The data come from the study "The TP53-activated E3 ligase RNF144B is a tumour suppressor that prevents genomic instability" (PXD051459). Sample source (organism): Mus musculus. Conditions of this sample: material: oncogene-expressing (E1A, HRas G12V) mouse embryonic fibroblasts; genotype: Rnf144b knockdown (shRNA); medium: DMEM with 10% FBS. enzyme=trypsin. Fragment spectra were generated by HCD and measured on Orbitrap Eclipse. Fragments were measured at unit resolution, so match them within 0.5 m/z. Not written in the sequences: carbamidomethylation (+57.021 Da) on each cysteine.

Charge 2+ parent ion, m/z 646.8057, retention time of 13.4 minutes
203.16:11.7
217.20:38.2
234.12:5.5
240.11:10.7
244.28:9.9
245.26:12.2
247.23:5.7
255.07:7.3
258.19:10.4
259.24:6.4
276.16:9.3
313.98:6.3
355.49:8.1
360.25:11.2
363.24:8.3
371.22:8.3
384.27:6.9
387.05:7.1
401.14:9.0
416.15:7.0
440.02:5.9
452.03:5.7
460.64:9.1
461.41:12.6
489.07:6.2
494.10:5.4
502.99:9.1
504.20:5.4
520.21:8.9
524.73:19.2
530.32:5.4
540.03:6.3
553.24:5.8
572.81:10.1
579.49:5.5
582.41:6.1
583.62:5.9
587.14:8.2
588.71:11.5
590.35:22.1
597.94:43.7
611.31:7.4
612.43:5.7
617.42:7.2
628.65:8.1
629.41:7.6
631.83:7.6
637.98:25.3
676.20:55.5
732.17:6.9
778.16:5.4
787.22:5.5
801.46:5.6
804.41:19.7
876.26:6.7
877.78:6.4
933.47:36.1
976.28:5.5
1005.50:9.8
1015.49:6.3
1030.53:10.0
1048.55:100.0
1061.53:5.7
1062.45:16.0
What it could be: {"LMDEKPSESEK": "99%"}
Modified residues: none
Formula: C53H89N13O22S
Calculated monoisotopic mass: 1291.5966 Da
Precursor error: +0.2 ppm
Intensity explained: 50%
Cleavages seen: 8 of 10
Protein match: Histone-lysine N-methyltransferase SMYD3 (Smyd3, Q9CWR2)
Position in protein: 112-122
Organism: Mus musculus
Observed mass: 1291.597 Da
Fragment annotation: 217.20: a2; 245.26: b2; 258.19: y2-H2O; 276.16: y2; 360.25: b3; 363.24: y3; 489.07: b4; 524.73: y9++; 590.35: y10++; 617.42: b5; 637.98: prec-H2O++; 676.20: y6; 801.46: b7; 804.41: y7; 933.47: y8; 1030.53: y9-H2O; 1048.55: y9